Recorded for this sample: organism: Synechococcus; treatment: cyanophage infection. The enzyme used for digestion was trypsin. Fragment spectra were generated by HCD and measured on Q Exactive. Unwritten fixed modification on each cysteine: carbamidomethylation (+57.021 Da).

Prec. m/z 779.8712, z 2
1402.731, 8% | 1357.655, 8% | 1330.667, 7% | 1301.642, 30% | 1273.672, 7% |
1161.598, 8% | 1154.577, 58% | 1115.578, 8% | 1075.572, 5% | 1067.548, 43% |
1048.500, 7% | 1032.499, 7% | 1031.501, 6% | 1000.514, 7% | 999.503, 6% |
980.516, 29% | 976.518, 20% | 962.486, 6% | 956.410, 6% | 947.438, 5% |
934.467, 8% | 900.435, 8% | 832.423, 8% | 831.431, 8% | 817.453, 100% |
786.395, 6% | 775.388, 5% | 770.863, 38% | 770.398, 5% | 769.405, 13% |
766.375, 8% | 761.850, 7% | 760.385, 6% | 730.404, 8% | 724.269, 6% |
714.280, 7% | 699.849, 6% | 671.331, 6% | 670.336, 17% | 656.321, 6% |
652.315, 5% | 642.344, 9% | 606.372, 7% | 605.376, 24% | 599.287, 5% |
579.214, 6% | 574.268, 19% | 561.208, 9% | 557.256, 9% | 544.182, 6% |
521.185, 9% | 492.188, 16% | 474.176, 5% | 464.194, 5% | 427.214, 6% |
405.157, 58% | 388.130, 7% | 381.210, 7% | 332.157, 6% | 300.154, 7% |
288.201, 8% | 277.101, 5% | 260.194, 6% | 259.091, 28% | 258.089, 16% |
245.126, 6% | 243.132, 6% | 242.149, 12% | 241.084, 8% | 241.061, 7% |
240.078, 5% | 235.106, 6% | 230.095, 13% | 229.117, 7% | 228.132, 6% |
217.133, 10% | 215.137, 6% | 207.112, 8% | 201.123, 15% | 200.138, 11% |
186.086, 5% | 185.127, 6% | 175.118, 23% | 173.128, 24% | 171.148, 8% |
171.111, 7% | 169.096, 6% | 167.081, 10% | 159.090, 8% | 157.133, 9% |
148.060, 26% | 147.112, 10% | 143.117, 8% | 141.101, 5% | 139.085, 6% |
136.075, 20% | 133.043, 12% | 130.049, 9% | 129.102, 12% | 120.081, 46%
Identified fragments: 175.118 -> y1 +R | 288.201 -> y2 +L | 605.376 -> y5 +FAV | 817.453 -> y7 +PD | 980.516 -> y8 +Y | 1067.548 -> y9 +S | 1154.577 -> y10 +S | 1301.642 -> y11 +F | 699.849 -> y12 2+ +P | 258.089 -> b2 +CP | 405.157 -> b3 +F | 492.188 -> b4 +S | 579.214 -> b5 +S | 240.078 -> b2-H2O | 474.176 -> b4-H2O | 561.208 -> b5-H2O | 724.269 -> b6-H2O | 133.043 -> a1 | 230.095 -> a2 | 464.194 -> a4 | 770.863 -> precursor-H2O 2+ | 143.117 -> int(AV-CO) | 171.111 -> int(AV) | 207.112 -> int(FS-CO) | 217.133 -> int(PF-CO) | 235.106 -> int(FS) | 245.126 -> int(PF) | 332.157 -> int(PFS) | 120.081 -> F immonium | 136.075 -> Y immonium
Suggested sequence: CPFSSYPDFAVLR (confidence 99%)
Modified residues: only the fixed ones
Calculated monoisotopic mass: 1557.7286 Da
Backbone bonds with an ion: 9 of 12
Neutral mass: 1557.728 Da